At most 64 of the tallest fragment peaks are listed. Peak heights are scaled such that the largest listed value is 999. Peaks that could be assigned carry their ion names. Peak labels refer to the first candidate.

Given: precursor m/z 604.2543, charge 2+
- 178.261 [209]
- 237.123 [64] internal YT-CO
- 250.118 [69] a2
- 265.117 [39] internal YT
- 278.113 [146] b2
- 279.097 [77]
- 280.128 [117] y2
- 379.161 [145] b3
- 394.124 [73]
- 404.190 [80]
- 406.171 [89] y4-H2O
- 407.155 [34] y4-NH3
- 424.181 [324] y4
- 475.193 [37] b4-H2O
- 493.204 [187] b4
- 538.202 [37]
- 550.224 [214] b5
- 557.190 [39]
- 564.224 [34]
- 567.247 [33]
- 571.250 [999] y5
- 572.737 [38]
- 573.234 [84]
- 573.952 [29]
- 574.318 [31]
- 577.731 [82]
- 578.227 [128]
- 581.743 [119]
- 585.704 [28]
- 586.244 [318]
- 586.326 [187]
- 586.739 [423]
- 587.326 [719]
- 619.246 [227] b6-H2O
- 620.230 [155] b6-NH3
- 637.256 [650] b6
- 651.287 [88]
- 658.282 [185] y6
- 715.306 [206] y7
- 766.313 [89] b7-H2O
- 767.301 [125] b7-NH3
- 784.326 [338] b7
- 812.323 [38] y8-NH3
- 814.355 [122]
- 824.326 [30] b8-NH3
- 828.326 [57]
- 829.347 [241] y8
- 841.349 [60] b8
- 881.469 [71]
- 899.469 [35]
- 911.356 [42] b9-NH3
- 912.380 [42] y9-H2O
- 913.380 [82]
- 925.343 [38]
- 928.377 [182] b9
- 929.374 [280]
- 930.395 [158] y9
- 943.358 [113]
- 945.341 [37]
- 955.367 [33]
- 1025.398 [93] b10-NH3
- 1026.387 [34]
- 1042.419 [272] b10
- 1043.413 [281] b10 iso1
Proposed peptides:
- NYTNGSFGSNF	0.99
PTMs: none
Chemical formula: C53H70N14O19
Precursor error: -0.1 ppm
Share of listed intensity explained: 61%
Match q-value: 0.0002
Stretches of unproven order: N1-Y2

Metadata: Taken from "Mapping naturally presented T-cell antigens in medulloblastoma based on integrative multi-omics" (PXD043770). Derived from Homo sapiens. The analysis was done without digesting the sample with a protease. Fragment spectra were generated by CID and measured on Orbitrap Fusion Lumos.